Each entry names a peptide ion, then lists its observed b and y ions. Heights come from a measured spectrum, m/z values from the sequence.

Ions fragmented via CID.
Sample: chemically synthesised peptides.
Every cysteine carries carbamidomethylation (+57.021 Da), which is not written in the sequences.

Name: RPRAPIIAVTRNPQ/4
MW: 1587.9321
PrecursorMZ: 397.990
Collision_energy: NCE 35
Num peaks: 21
147.076 30 y1
244.129 190 y2
292.524 140 b8^3
308.164 150 y5^2
325.547 120 b9^3
346.222 100 b6^2
358.172 140 y3
359.229 150 b10^3
402.764 170 b7^2
411.263 190 b11^3
438.282 999 b8^2
445.933 20 y12^3
449.759 969 y8^2
478.284 20 y13^3
481.299 400 b4
487.817 879 b9^2
514.273 120 y4
538.340 30 b10^2
615.321 330 y5
616.391 100 b11^2
714.389 30 y6

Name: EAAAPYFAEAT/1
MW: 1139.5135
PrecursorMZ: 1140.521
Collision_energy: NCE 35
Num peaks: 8
603.277 50 b6
750.346 250 b7
798.367 440 y7
821.383 270 b8
869.404 130 y8
940.441 70 y9
950.425 629 b9
1021.463 999 b10

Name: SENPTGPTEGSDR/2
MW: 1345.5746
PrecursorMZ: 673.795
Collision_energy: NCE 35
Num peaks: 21
217.082 60 b2
331.125 90 b3
332.648 10 y6^2
377.178 10 y3
434.199 140 y4
460.209 30 y9^2
508.736 430 y10^2
529.225 70 b5
563.242 30 y5
565.757 999 y11^2
586.247 110 b6
630.279 10 y12^2
664.290 90 y6
761.342 290 y7
784.347 10 b8
818.364 340 y8
913.390 60 b9
919.412 70 y9
1016.464 629 y10
1130.507 60 y11
1172.470 20 b12

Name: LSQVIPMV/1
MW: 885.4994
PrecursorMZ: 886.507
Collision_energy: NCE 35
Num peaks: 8
329.182 40 b3
346.180 70 y3
428.250 220 b4
459.264 40 y4
541.334 999 b5
638.387 30 b6
686.391 10 y6
769.428 180 b7

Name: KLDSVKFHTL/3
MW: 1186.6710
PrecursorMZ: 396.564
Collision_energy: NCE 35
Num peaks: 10
233.150 300 y2
357.213 200 b3
370.208 300 y3
416.240 400 y7^2
473.753 200 y8^2
478.272 400 b8^2
517.277 200 y4
528.795 699 b9^2
530.295 999 y9^2
543.314 100 b5